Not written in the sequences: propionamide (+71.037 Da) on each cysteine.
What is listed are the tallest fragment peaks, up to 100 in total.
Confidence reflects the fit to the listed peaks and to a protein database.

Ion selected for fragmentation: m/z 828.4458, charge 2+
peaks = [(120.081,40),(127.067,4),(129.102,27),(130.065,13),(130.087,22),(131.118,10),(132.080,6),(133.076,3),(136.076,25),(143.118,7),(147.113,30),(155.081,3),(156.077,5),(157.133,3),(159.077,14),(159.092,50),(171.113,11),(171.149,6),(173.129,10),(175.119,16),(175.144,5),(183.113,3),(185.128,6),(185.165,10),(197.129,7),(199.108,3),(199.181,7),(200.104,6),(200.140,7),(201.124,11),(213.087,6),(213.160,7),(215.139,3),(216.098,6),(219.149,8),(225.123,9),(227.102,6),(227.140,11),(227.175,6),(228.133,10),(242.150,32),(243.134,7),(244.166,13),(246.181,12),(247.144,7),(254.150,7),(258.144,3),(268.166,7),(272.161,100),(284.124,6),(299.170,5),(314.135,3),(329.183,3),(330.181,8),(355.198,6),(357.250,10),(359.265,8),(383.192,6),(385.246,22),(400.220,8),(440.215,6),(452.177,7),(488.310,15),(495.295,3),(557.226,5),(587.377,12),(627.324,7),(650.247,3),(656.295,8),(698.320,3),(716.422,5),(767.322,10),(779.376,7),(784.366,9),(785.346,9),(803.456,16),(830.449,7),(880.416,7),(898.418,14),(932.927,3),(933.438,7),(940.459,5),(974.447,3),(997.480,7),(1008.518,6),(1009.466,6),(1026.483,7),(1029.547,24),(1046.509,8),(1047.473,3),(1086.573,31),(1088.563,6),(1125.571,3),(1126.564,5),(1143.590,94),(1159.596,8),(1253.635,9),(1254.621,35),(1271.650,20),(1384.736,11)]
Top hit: TGILQGGPESEVELVK
Est. probability: 0.99
Chemical formula: C72H122N18O26; Calculated mass: 1654.8778 Da; Precursor mass error: -0.4 ppm; Backbone bonds with an ion: 13 of 15; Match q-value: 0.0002; Source protein: Pyruvate kinase PKLR (PKLR, P30613); Residues whose order the peaks leave open: T1-G2, P8-E9
Marked peaks: 129.102 is y1-H2O; 130.087 is y1-NH3; 143.118 is int GI-CO; 147.113 is y1; 155.081 is int GP; 159.077 is b2; 171.113 is int GI; 185.165 is int LV-CO; 199.108 is int PE-CO; 199.181 is int IL-CO; 213.160 is int LV; 215.139 is int EL-CO; 225.123 is int EL-H2O; 227.102 is int PE; 227.175 is int IL; 242.150 is int LQ; 243.134 is int EL; 244.166 is a3; 246.181 is y2; 254.150 is b3-H2O; 272.161 is b3; 284.124 is int GPE; 299.170 is int LQG; 314.135 is int PES; 357.250 is a4; 359.265 is y3; 385.246 is b4; 488.310 is y4; 495.295 is b5-H2O; 587.377 is y5; 627.324 is y12-H2O++; 716.422 is y6; 803.456 is y7; 1029.547 is y9; 1086.573 is y10; 1125.571 is y11-H2O; 1126.564 is y11-NH3; 1143.590 is y11; 1253.635 is y12-H2O; 1254.621 is y12-NH3; 1271.650 is y12; 1384.736 is y13

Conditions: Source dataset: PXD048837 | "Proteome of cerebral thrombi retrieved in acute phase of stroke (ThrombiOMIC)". Taxon: Homo sapiens. Recorded for this sample: material: cerebral thrombus; clinical group: acute ischemic stroke with large vessel occlusion; treatment: mechanical thrombectomy; extract: gel portion 130-40 kDa, in-gel tryptic digest. Cleavage enzyme: trypsin. Note that the data were acquired on Q Exactive with HCD fragmentation.